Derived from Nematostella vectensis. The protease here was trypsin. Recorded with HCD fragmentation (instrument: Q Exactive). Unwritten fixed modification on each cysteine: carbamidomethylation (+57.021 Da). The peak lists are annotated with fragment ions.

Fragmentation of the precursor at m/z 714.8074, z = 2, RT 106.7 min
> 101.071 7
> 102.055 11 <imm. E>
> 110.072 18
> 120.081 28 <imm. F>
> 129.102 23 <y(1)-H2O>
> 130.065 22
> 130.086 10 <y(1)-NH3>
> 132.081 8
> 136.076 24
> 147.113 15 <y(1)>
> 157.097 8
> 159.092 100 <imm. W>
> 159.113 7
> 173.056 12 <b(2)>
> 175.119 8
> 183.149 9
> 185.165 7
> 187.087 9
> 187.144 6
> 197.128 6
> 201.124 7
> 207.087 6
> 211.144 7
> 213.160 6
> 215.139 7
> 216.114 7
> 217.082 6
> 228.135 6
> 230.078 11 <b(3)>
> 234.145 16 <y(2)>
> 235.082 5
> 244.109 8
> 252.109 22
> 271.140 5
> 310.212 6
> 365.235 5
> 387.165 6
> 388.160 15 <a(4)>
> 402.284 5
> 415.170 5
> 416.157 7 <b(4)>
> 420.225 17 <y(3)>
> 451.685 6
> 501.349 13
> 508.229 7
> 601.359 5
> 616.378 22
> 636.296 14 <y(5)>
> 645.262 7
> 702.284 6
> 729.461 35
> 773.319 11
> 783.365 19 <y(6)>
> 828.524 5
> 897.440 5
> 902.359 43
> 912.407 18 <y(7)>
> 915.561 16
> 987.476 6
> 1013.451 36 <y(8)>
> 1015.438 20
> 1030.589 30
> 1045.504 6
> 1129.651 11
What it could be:
1) DGGWTEFSEWSK (prob. 99%)
Mods: none
Calculated monoisotopic mass: 1427.5994 Da
Precursor error: +0.6 ppm
Bonds covered: 9 of 11
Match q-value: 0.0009
Source protein: Uncharacterized protein (NEMVEDRAFT_v1g121670, A7SKJ0)
Location: 2-13
Protein's organism: Nematostella vectensis
Precursor neutral mass: 1427.600 Da